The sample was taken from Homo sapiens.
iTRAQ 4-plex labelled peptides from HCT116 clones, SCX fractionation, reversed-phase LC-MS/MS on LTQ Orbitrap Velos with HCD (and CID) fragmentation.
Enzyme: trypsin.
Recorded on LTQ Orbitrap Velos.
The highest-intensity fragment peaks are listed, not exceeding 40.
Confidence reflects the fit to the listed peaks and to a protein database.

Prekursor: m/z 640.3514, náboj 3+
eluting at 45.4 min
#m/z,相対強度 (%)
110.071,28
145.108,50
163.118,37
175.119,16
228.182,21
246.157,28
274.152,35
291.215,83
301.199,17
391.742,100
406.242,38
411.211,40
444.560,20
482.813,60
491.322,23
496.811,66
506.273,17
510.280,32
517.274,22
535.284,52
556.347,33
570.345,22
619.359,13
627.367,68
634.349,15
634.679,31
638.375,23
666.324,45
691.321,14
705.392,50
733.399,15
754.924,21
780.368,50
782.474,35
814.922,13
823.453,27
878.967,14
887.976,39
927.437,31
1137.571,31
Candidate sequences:
1. [iTRAQ4plex]-EHVK[iTRAQ4plex]PLFNMEDK[iTRAQ4plex] [almost certain]
Elemental formula: C78[13C]9H139N20[15N]3O23S
Share of listed intensity explained: 74%
Bond coverage: 10 of 11
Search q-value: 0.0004
Organism: Homo sapiens
Peak identities:
291.215 y1
406.242 y2
535.284 y3
666.324 y4
780.368 y5
927.437 y6
1137.571 y8
705.392 y9^2+
754.924 y10^2+
823.453 y11^2+
274.152 b1
411.211 b2
510.280 b3
782.474 b4
391.742 b4^2+
496.811 b6^2+
570.345 b7^2+
627.367 b8^2+
814.922 b11^2+
517.274 y3-H2O
246.157 a1
634.349 p-H2O^3+
634.679 p-NH3^3+
110.071 imm. H
145.108 tag ion